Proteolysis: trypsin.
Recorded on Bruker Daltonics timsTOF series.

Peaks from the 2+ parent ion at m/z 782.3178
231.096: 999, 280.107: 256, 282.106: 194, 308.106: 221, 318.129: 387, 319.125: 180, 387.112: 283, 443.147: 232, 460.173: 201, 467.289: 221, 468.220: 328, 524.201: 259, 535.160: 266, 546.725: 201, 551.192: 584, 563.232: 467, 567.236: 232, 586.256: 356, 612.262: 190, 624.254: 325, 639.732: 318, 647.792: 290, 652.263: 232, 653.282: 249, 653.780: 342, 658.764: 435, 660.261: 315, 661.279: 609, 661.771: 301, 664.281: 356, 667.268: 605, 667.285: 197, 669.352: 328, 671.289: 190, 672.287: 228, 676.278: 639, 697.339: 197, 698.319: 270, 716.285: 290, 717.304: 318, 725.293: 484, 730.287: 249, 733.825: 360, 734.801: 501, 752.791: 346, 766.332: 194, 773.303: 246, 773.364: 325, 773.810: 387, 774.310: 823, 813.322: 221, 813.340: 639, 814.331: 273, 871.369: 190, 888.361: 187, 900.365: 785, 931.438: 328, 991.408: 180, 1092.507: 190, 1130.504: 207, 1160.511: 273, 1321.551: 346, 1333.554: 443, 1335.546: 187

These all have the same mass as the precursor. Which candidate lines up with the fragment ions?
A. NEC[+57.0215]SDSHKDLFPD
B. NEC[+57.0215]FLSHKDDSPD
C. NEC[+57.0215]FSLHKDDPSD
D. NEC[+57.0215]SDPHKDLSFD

B. Matching b and y ions: 5 for A, 12 for B, 8 for C and 2 for D.

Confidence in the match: secure
Peak annotations: y2 (231.10), y3 (318.13), y6 (676.28), y7 (813.34), y8 (900.37), y10 (1160.51), y12++ (725.29), b4 (551.19), b5 (664.28), b7 (888.36), b11 (1333.55), b11++ (667.29), y11-NH3++ (652.26), y12-H2O++ (716.29), b11-NH3++ (658.76), precursor-H2O++ (773.30), precursor-NH3++ (773.81), internal SHKD (468.22)